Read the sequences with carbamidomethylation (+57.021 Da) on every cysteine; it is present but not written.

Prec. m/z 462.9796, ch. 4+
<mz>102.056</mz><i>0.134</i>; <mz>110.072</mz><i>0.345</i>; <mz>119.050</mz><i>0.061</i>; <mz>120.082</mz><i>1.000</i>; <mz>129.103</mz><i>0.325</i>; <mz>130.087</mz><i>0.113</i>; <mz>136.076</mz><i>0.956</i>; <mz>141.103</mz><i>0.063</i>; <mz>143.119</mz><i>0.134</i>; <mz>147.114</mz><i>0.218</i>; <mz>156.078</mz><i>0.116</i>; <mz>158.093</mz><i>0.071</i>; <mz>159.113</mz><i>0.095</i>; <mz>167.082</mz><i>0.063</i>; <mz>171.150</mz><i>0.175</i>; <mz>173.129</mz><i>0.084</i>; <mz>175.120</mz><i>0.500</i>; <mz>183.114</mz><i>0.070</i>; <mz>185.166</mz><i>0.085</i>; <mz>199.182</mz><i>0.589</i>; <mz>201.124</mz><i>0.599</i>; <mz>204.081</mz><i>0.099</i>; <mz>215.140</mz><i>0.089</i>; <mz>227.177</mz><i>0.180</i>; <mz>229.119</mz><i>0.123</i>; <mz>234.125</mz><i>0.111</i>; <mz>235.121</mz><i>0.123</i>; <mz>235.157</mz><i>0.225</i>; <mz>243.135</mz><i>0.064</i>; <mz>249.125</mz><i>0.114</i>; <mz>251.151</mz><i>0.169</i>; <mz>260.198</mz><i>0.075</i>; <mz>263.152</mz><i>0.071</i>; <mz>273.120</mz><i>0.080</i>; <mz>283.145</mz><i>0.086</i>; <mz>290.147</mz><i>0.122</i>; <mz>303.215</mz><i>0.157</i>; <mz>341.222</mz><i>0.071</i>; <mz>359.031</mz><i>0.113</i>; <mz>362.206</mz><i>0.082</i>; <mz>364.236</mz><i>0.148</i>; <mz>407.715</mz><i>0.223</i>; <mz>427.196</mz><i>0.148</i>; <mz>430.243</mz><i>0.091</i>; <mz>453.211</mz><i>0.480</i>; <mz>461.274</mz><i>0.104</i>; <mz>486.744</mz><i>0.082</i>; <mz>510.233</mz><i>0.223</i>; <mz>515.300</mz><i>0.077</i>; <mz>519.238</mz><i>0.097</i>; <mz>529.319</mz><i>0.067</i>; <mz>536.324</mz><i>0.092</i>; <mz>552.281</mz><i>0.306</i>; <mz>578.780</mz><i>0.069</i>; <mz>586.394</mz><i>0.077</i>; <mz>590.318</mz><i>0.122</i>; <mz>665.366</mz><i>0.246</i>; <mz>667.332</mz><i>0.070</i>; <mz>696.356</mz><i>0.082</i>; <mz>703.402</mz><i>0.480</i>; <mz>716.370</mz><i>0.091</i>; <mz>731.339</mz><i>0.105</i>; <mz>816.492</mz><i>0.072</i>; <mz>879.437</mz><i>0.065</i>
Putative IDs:
* KENEHTNPSFLVYDR	99%
Error: +4.9 ppm
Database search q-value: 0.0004
From protein: Medium-chain fatty acid-CoA ligase (FAA21, A0A1D8PJI7)
Location: 406-420
Species: Candida albicans
Measured neutral mass: 1847.889 Da
Stretches of unproven order: K1-N7, P8-S9
Labelled peaks:
102.056	Imm-E
110.072	Imm-H
120.082	Imm-F
136.076	Imm-Y
158.093	y1-NH3
175.120	y1
273.120	y2-NH3
290.147	y2
427.196	b7²⁺
453.211	y3
510.233	b9-H2O²⁺
519.238	b9²⁺
552.281	y4
665.366	y5

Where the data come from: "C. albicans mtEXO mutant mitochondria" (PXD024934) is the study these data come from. The sample is from Candida albicans. Conditions of this sample: material: isolated mitochondria; extract: FASP trypsin digest. Digestion was done with trypsin. Instrument: LTQ Orbitrap Elite; fragmentation: HCD.